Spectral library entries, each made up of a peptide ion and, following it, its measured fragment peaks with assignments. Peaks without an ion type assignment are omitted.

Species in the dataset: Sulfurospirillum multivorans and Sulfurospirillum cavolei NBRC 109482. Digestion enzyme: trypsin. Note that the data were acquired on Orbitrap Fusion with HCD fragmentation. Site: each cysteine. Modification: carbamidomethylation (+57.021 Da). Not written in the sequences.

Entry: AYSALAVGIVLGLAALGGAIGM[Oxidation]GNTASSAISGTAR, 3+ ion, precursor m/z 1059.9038
136.076 32 imm. Y
175.119 19 y1
201.123 17 int IS
205.064 15 int GM[Oxidation]
343.197 23 int SALA
375.166 22 b4-H2O
404.226 31 y4
491.257 100 y5
577.298 34 b6
604.344 18 y6
675.379 23 y7
676.365 45 b7
733.388 36 b8
762.410 30 y8
846.472 38 b9
849.442 71 y9
920.480 37 y10
945.542 36 b10
1021.529 23 y11
1135.571 25 y12
1192.589 45 y13
1332.654 28 y15-CH4SO
1339.624 24 y14
1396.650 78 y15
1509.733 26 y16
1637.780 19 y18
1694.816 41 y19
Assignment confidence: 0.99

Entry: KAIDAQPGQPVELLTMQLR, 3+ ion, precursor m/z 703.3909
155.082 8 int PG
169.134 54 int PV-CO
175.119 16 y1
197.129 31 int PV
215.139 9 int LT
243.134 15 int EL
283.140 67 int QPG
288.203 9 y2
313.224 8 b3
326.171 44 int PVE
416.262 14 y3
428.251 9 b4
439.256 18 int PVEL
455.244 9 b9^2
499.288 10 b5
503.770 8 b10^2
547.303 36 y4
600.346 16 y10^2
608.305 9 int PGQPVE
609.337 7 b6-H2O
610.319 16 b6-NH3
627.347 84 b6
648.351 100 y5
761.435 73 y6
781.422 20 b8
874.520 52 y7
892.453 8 b9-NH3
909.480 94 b9
985.552 8 y8-H2O
1003.562 90 y8
1102.631 15 y9
1199.684 61 y10
1234.645 8 b12
Assignment confidence: 0.99

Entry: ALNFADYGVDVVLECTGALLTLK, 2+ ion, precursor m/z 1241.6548
120.081 17 imm. F
147.113 18 y1
185.128 24 b2
260.196 17 y2
299.171 64 b3
333.155 22 int NFA
361.244 26 y3
418.244 31 a4
446.240 39 b4
448.183 36 int NFAD
474.329 44 y4
587.413 25 y5
632.305 42 b6
715.472 36 y7
778.342 18 b7-NH3
795.366 24 b7
816.522 17 y8
852.389 27 b8
951.460 28 b9
976.551 51 y9
1105.594 55 y10
1218.673 100 y11
1317.747 91 y12
1416.815 26 y13
1531.839 69 y14
1630.899 18 y15
1687.935 81 y16
1850.994 22 y17
Assignment confidence: 0.99

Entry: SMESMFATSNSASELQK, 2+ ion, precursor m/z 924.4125
120.081 9 imm. F
129.102 8 y1-H2O
147.113 14 y1
191.085 45 a2
199.071 7 int ES-H2O
217.082 9 int ES
219.080 53 b2
258.145 12 y2-NH3
261.090 10 int ME
275.171 13 y2
330.112 17 b3-H2O
348.122 35 b3
388.255 22 y3
417.144 35 b4-H2O
435.155 27 b4
517.298 14 y4
548.184 18 b5-H2O
566.194 8 b5
604.331 28 y5
675.368 14 y6
695.254 10 b6-H2O
713.264 7 b6
762.400 22 y7
876.443 28 y8
963.475 61 y9
1064.523 96 y10
1117.550 11 y11-H2O
1135.559 100 y11
1264.618 7 y12-H2O
1265.611 9 y12-NH3
1282.629 80 y12
1413.670 15 y13
1500.702 15 y14
Assignment confidence: 0.99

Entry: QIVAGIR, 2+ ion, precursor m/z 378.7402
129.066 13 int AG
143.118 11 int VA-CO
158.093 8 y1-NH3
171.113 7 int VA
175.119 33 y1
214.155 28 a2
224.139 17 b2-H2O
225.124 3 b2-NH3
228.134 5 int VAG
242.150 6 b2
271.177 5 y2-NH3
288.203 4 y2
313.224 4 a3
323.208 4 b3-H2O
324.192 5 b3-NH3
328.198 8 y3-NH3
345.225 32 y3
369.735 20 p-H2O^2
399.235 8 y4-NH3
416.262 81 y4
451.267 4 b5-H2O
498.304 4 y5-NH3
515.331 100 y5
628.415 8 y6
Assignment confidence: 0.99